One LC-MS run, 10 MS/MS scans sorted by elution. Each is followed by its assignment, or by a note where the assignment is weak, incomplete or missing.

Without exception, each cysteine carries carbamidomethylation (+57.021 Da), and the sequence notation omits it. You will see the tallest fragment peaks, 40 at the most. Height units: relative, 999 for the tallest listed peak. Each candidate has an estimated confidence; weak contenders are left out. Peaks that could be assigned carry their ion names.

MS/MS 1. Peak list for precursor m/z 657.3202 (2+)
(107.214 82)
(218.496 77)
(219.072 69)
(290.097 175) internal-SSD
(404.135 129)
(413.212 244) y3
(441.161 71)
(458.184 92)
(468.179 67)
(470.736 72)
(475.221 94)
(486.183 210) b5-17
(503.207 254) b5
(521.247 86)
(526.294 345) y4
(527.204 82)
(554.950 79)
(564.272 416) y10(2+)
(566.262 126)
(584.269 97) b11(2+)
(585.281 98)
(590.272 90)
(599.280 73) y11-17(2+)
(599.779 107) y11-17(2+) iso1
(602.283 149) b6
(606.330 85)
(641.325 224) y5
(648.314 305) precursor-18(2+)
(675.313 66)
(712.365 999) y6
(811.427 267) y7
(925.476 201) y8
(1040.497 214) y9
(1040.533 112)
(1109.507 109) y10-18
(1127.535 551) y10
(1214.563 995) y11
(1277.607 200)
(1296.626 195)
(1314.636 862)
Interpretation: VSSDNVADLHEK, confident
Chemical formula: C54H88N16O22
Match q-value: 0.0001
Species: Homo sapiens

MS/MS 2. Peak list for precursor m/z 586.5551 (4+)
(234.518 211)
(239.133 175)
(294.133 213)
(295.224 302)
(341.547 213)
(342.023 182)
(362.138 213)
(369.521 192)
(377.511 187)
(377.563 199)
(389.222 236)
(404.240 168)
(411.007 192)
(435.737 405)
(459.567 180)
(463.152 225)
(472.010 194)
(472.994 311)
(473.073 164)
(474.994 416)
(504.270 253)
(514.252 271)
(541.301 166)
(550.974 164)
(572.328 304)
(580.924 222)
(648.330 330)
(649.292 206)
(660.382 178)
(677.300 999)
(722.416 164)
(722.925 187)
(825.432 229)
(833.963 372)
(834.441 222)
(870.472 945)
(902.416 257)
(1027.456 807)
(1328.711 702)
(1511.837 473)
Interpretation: unassigned

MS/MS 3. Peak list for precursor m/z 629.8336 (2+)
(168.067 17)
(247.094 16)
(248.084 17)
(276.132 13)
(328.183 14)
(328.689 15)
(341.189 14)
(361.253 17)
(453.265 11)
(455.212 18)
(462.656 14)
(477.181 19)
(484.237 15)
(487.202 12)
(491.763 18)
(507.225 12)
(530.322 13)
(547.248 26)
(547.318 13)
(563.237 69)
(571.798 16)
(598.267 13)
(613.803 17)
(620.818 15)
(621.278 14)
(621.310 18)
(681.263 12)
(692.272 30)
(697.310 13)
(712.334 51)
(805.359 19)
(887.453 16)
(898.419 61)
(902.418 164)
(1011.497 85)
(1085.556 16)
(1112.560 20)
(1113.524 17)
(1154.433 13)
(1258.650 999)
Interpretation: unidentified

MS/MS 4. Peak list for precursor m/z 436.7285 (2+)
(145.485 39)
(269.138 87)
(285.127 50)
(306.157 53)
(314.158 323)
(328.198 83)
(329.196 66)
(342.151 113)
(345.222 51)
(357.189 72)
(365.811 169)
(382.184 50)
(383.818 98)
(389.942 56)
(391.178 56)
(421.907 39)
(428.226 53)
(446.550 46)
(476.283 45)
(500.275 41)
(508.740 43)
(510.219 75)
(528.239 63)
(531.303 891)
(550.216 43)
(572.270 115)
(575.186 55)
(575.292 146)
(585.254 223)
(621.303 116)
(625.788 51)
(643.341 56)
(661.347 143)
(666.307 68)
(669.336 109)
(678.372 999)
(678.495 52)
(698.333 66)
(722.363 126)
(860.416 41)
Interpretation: no peptide assigned

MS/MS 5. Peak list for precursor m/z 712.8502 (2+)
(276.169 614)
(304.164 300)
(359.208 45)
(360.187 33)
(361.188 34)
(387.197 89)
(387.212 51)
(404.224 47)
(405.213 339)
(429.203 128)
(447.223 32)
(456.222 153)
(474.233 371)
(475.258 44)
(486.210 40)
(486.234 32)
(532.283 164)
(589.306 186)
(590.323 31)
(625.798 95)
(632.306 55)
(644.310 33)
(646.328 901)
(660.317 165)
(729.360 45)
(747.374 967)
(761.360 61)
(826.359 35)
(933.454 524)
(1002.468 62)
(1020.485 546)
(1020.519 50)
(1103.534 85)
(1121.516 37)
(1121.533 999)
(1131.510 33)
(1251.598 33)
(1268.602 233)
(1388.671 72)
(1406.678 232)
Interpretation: no peptide assigned

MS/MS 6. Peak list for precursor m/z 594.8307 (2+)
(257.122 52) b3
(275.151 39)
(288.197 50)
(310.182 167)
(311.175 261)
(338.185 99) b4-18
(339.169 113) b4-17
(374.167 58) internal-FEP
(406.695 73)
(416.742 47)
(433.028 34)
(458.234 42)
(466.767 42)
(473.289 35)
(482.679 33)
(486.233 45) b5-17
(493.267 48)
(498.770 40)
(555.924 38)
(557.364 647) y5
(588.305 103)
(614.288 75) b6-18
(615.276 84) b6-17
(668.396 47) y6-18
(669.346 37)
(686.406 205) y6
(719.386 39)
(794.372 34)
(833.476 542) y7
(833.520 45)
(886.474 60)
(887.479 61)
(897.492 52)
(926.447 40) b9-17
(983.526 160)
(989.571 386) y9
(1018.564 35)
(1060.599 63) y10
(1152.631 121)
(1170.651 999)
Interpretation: QAGVFEPTIVK, confident
Chemical formula: C55H89N13O16
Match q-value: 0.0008
Species: Homo sapiens

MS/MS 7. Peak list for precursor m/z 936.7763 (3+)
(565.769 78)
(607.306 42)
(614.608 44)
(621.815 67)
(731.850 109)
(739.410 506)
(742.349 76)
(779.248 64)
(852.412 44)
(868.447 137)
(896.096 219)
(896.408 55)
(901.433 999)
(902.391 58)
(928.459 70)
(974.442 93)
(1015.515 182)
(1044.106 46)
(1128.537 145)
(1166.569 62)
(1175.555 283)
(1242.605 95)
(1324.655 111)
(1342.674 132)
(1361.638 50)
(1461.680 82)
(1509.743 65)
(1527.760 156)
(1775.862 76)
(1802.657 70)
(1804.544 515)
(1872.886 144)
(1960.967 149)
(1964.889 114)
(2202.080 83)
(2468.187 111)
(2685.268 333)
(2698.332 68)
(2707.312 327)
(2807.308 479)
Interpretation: not identified

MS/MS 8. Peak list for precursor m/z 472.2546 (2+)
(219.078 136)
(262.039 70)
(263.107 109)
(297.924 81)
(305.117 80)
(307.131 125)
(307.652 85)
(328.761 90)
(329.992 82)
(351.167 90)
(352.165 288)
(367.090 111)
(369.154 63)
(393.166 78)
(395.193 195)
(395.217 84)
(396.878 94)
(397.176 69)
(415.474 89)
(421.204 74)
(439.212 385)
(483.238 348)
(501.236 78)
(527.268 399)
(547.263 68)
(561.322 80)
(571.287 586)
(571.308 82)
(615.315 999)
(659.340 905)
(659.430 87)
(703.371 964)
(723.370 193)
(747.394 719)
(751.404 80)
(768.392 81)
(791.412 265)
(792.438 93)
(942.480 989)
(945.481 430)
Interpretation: none found

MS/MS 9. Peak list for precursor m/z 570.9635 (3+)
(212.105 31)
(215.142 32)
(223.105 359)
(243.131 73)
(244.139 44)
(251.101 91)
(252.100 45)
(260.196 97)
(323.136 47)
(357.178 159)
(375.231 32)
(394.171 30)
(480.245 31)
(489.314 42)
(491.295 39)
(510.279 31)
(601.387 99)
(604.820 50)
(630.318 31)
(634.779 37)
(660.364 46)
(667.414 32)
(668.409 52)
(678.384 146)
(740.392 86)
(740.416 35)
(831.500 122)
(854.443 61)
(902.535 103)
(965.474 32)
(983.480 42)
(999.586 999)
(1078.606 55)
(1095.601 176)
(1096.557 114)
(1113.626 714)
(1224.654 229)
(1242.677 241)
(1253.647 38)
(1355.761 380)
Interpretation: not identified

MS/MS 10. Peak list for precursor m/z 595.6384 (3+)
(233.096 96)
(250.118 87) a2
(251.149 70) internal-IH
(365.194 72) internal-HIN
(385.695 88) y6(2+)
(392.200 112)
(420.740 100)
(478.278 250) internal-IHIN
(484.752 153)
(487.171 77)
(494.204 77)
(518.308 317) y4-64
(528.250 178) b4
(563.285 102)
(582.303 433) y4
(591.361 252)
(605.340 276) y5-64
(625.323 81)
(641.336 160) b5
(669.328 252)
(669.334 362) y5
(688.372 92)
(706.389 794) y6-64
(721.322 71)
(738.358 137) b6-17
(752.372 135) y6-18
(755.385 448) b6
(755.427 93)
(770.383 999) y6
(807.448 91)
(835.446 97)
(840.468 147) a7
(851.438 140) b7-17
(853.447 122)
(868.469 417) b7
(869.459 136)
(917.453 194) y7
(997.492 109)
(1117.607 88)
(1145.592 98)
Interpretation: NYIHINLFTSFM(ox)LR, confident
Chemical formula: C83H125N21O21S
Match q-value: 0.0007
Species: Homo sapiens

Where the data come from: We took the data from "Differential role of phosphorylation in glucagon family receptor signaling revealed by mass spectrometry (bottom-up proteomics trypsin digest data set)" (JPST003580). Material from Homo sapiens was analysed. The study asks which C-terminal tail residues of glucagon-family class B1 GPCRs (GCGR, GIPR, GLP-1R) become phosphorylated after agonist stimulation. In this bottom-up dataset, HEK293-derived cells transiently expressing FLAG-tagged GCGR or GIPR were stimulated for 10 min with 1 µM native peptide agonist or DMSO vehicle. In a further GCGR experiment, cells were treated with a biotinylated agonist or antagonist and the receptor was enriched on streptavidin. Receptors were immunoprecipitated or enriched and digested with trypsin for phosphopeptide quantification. Conditions of this sample: strain: FreeStyle 293-F; material: cells; treatment: vehicle (DMSO); time: 10 min. Proteins were proteolysed with trypsin.